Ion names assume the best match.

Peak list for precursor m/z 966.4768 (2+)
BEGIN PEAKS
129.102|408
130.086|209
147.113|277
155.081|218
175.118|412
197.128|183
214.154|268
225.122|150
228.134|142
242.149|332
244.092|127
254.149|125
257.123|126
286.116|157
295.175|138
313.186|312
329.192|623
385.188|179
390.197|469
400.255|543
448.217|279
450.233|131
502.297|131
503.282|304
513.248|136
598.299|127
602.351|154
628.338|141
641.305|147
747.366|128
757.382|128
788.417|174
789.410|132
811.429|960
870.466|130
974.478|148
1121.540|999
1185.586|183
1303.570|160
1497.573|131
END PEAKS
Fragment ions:
147.113 y1 +K
400.255 y4 +PGV
628.338 y6 +NN
757.382 y7 +E
870.466 y8 +I
1185.586 y10 +WE
448.217 b4
747.366 b7 +EGL
129.102 y1-18
130.086 y1-17
Peptide matches: {"KGFN[Deamidated]EGLWEIENNPGVK": 0.90}
Modifications: deamidation on N4; Explained intensity: 24%; Backbone bonds with an ion: 7 of 16; Protein match: Hepatoma-derived growth factor-related protein 3 (Hdgfl3, Q9JMG7); Precursor neutral mass: 1930.939 Da

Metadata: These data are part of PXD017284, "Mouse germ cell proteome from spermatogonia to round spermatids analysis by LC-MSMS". The material is from Mus musculus. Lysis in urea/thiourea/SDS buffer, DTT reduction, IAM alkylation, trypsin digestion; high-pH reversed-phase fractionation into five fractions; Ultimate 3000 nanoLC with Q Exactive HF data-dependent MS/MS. Sample details: material: male germ cells; fraction: fraction 1. Protease: trypsin. These are HCD spectra acquired on Q Exactive HF.